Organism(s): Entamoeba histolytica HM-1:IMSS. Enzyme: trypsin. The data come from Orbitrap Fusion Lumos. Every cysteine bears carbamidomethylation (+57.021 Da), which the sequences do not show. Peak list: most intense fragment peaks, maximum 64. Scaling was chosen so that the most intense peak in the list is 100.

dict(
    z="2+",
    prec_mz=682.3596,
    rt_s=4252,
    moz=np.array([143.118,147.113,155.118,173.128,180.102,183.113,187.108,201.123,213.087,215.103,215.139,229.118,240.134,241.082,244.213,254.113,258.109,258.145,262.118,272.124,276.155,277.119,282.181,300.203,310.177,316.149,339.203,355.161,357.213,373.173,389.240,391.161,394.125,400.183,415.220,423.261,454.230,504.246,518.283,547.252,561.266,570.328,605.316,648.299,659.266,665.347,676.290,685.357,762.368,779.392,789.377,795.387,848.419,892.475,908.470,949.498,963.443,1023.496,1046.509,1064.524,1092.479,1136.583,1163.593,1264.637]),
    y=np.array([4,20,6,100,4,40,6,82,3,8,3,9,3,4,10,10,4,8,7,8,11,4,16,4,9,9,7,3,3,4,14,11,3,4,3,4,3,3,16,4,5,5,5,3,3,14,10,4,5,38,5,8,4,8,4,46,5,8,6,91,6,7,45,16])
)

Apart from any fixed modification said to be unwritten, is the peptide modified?
No modifications to list.

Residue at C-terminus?
K, lysine.

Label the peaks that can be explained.
  147.113 y1 +K
  276.155 y2 +E
  389.240 y3 +I
  518.283 y4 +E
  665.347 y5 +F
  779.392 y6 +N
  892.475 y7 +I
  949.498 y8 +G
  1064.524 y9 +D
  1163.593 y10 +V
  1264.637 y11 +T
  201.123 b2 +VT
  415.220 b4 +VD
  258.145 y2-H2O
  762.368 y6-NH3
  1046.509 y9-H2O
  183.113 b2-H2O
  282.181 b3-H2O
  454.230 b5-H2O
  173.128 a2
  187.108 int(VD-CO)
  215.103 int(VD)
  262.118 int(NF)
  272.124 int(VDG)
  277.119 int(FE)
  316.149 int(TVD)
  373.173 int(TVDG)
  391.161 int(NFE)
  400.183 int(DGIN)
  504.246 int(INFE)

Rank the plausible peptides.
* VTVDGINFEIEK [confident]

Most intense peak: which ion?
mz=173.128; ion=a2; description=the first 2 residues (VT), charge 1+, minus CO

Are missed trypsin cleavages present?
There are none.

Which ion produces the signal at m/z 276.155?
The peak at m/z 276.155 is y2: the last 2 residues (EK), charge 1+.

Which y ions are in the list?
y1, y2, y3, y4, y5, y6, y7, y8, y9, y10 and y11.